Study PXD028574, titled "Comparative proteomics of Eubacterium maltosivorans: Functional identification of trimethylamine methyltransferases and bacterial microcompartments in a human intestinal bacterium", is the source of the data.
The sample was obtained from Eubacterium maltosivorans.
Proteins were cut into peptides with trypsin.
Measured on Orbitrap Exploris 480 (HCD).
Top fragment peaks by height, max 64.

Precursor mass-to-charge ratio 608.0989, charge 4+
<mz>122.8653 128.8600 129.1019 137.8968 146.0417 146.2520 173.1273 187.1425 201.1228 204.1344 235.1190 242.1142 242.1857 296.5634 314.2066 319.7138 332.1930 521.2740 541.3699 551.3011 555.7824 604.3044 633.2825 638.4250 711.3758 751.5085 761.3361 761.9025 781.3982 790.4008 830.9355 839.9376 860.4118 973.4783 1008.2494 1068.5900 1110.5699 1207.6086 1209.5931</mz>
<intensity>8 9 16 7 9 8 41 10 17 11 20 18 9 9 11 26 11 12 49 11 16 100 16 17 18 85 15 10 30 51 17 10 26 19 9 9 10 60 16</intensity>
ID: SLIKVPLVGTTIPHLVQGEDGAGK [0.99]
Formula: C109H185N29O33
Precursor mass error: -1.0 ppm
Bond coverage: 16 of 23
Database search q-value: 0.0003
Source protein: Small ribosomal subunit protein uS5 (rpsE, A0A4P9CAI4)
Species: Eubacterium maltosivorans
Measured neutral mass: 2428.366 Da
Peak assignments:
129.1019	y1-H2O
173.1273	a2
201.1228	b2
204.1344	y2
235.1190	int PH
242.1857	int IK
314.2066	b3
319.7138	b6++
332.1930	y4
541.3699	b5
555.7824	y11++
604.3044	y12++
633.2825	y7
638.4250	b6
711.3758	y14++
751.5085	b7
761.3361	y8
761.9025	y15++
781.3982	y16-H2O++
790.4008	y16++
830.9355	y17-H2O++
839.9376	y17++
860.4118	y9
973.4783	y10
1110.5699	y11
1207.6086	y12